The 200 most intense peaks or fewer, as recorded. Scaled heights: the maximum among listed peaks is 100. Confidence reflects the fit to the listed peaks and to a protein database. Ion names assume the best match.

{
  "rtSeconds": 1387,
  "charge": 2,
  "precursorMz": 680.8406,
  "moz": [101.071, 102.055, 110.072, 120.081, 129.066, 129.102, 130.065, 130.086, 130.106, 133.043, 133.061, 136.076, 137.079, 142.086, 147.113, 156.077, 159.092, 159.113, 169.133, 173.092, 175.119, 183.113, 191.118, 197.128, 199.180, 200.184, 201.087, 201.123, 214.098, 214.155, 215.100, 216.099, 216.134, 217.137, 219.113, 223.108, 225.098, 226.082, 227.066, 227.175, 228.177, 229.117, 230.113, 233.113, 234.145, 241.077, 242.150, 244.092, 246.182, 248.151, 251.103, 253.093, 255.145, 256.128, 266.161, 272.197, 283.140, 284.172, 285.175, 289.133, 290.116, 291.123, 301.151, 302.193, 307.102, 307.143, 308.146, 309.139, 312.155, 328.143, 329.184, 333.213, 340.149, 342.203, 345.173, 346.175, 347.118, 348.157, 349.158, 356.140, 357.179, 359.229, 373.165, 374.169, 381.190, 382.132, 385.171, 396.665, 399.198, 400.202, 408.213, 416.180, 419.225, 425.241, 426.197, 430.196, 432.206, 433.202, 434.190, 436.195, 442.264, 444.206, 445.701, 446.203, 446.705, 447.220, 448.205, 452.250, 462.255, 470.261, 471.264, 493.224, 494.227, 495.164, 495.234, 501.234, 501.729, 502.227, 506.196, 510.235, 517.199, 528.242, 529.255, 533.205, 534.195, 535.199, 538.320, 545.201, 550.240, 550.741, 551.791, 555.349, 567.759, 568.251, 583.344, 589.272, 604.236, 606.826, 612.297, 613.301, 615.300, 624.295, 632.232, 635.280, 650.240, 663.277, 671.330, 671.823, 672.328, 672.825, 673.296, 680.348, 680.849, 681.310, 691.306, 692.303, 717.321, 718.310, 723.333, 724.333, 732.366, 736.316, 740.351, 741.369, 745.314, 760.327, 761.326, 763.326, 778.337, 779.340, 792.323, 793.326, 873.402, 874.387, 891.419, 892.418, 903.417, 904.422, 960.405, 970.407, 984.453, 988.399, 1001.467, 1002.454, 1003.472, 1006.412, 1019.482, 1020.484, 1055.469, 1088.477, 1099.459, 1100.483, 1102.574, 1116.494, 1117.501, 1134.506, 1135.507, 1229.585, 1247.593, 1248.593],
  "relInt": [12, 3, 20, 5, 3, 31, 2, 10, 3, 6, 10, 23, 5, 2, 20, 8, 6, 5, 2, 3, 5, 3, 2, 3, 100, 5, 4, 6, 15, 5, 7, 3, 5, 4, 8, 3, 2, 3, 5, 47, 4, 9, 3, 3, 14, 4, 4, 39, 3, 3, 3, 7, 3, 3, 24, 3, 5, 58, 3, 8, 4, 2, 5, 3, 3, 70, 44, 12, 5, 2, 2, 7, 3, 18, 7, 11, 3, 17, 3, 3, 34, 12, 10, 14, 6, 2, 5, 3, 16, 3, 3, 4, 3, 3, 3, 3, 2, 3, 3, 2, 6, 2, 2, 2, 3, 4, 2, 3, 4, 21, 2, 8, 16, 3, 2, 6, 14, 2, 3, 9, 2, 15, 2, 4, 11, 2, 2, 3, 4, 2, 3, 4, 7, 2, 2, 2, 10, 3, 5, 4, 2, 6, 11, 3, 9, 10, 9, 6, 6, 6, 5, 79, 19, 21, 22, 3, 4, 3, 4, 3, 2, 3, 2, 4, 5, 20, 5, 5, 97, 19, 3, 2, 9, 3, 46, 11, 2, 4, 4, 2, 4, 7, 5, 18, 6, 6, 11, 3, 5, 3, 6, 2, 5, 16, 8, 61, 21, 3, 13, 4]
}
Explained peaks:
| m/z | ion |
|---|---|
| 199.180 | a2 |
| 778.337 | y6 |
| 1134.506 | y9 |
| 284.172 | y2 |
| 227.175 | b2 |
| 891.419 | y7 |
| 244.092 | internal DQ |
| 357.179 | internal LDQ |
| 129.102 | y1-18 |
| 266.161 | y2-18 |
| 136.076 | Imm-Y |
| 691.306 | y5 |
| 470.261 | b4 |
| 1135.507 | y9 iso1 |
| 110.072 | Imm-H |
| 147.113 | y1 |
| 760.327 | y6-18 |
| 779.340 | y6 iso1 |
| 1002.454 | y8-17 |
| 342.203 | b3 |
| 399.198 | y3 |
| 1116.494 | y9-18 |
| 528.242 | y4 |
| 501.729 | y8-17^2 |
| 1247.593 | y10 |
| 101.071 | Imm-Q |
| 892.418 | y7 iso1 |
| 1019.482 | y8 |
| 130.086 | y1-17 |
| 510.235 | y4-18 |
| 229.117 | internal LD |
| 1117.501 | y9-18 iso1 |
| 567.759 | y9^2 |
| 253.093 | internal DH |
| 201.123 | internal IS |
| 501.234 | y8-18^2 |
| 381.190 | y3-18 |
| 624.295 | y10^2 |
| 442.264 | a4 |
| 1001.467 | y8-18 |
| 761.326 | y6-18 iso1 |
| 137.079 | Imm-Y iso1 |
| 673.296 | y5-18 |
| 200.184 | a2 iso1 |
| 214.155 | internal QI-28 |
| 242.150 | internal QI |
| 555.349 | a5 |
| 1248.593 | y10 iso1 |
| 228.177 | b2 iso1 |
| 1229.585 | y10-18 |
| 183.113 | internal IS-18 |
| 285.175 | y2 iso1 |
| 874.387 | y7-17 |
| 223.108 | internal SY-28 |
| 102.055 | Imm-E |
| 216.099 | internal DQ-28 |
| 545.201 | internal YEDH |
| 452.250 | b4-18 |
| 130.106 | y1-18 iso1 |
| 1020.484 | y8 iso1 |
| 251.103 | internal SY |
| 692.303 | y5 iso1 |
| 400.202 | y3 iso1 |
| 583.344 | b5 |
| 471.264 | b4 iso1 |
| 444.206 | internal DQIS |
| 329.184 | internal QIS |
| 502.227 | y8-17^2 iso1 |
| 225.098 | internal DH-28 |
Sequence: ILDQISYEDHK
Confidence: firm, 99%
Mods: none
Calculated mass: 1359.6670 Da
Matched intensity: 55%
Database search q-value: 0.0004
Observed mass: 1359.667 Da

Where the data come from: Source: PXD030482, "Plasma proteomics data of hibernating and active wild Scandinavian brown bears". The sample was sourced from Ursus arctos arctos. Experimental condition: material: blood plasma (EDTA); extract: 50K MWCO filter permeate. The protein sample was treated with trypsin for digestion. Spectra were recorded on Q Exactive HF using HCD fragmentation.